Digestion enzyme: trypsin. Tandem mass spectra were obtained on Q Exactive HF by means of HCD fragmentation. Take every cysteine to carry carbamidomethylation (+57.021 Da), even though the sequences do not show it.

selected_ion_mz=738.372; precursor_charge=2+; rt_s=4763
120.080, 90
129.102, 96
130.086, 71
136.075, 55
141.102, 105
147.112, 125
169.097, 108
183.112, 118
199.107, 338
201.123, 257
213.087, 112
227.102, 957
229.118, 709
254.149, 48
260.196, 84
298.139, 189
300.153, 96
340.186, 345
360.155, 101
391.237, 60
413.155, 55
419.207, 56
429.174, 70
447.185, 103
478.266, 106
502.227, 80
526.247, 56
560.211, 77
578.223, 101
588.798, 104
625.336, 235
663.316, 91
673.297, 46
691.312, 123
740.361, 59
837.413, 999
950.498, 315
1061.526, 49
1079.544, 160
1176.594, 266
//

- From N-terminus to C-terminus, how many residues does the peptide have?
  13 residues.

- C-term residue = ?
  It is lysine (K).

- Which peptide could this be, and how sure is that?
  1) LDAPELPDFSMLK: 99%

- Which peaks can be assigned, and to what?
  120.080 = immonium F, 129.102 = y_1-H2O, 130.086 = y_1-NH3, 141.102 = internal AP-CO, 147.112 = y_1, 169.097 = internal AP, 199.107 = internal PE-CO, 201.123 = a_2, 213.087 = internal PD, 227.102 = internal PE, 229.118 = b_2, 260.196 = y_2, 298.139 = internal APE, 300.153 = b_3, 340.186 = internal PEL, 360.155 = internal PDF, 391.237 = y_3, 419.207 = y_7++, 447.185 = internal PDFS, 478.266 = y_4, 526.247 = b_5, 578.223 = internal PDFSM, 588.798 = y_10++, 625.336 = y_5, 691.312 = internal PDFSML, 740.361 = y_6, 837.413 = y_7, 950.498 = y_8, 1061.526 = y_9-H2O, 1079.544 = y_9, 1176.594 = y_10

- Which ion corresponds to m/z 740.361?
  m/z 740.361 is y_6: the last 6 residues (DFSMLK), charge 1+.

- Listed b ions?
  b2, b3 and b5.